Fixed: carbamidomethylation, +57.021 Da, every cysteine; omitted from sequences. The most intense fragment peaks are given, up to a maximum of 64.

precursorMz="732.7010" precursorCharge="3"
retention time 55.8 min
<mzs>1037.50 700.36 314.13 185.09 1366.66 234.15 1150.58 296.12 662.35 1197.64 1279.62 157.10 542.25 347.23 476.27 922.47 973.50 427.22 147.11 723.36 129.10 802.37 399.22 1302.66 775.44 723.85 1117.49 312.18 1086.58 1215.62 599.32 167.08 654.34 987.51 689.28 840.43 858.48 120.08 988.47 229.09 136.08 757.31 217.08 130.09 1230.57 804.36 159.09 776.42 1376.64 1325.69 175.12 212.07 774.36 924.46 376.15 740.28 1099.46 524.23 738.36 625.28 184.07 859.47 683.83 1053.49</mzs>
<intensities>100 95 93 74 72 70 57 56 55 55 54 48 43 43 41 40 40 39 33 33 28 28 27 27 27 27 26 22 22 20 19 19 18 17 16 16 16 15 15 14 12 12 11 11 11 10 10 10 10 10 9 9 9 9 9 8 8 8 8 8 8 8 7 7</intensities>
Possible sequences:
1) FVRGEAAVSEIDM[Oxidation]IWELSK 90%
PTMs: oxidation on M13 | Molecular formula: C98H154N24O31S | Error: -5.5 ppm | Intensity explained: 44% | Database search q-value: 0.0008 | Observed mass: 2195.081 Da | Residues the ladder does not order: F1-V8
Assigned peaks:
147.11,y1 +K
234.15,y2 +S
347.23,y3 +L
476.27,y4 +E
662.35,y5 +W
775.44,y6 +I
922.47,y7 +M[Oxidation]
1037.50,y8 +D
1150.58,y9 +I
1279.62,y10 +E
1366.66,y11 +S
683.83,y11++
129.10,y1-H2O
130.09,y1-NH3
973.50,y8-CH4SO
1086.58,y9-CH4SO
1215.62,y10-CH4SO
1302.66,y11-CH4SO
376.15,int(IDM[Oxidation])
120.08,F immonium
159.09,W immonium
Probably co-isolated: NNEDVNAIQPLFSVNIDHR (3+), giving y1 175.12, b2 229.09, y2 312.18, b7 757.31, y7 840.43, y10 1197.64, y11 1325.69

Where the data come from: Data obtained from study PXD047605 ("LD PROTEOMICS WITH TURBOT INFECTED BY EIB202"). Sample source (organism): Scophthalmus maximus. Experimental condition: material: liver lipid droplets; time: 48 hours post-injection; treatment: PBS injection (control). The protein sample was treated with trypsin for digestion. For these measurements the instrument was Q Exactive HF and fragmentation was done by HCD.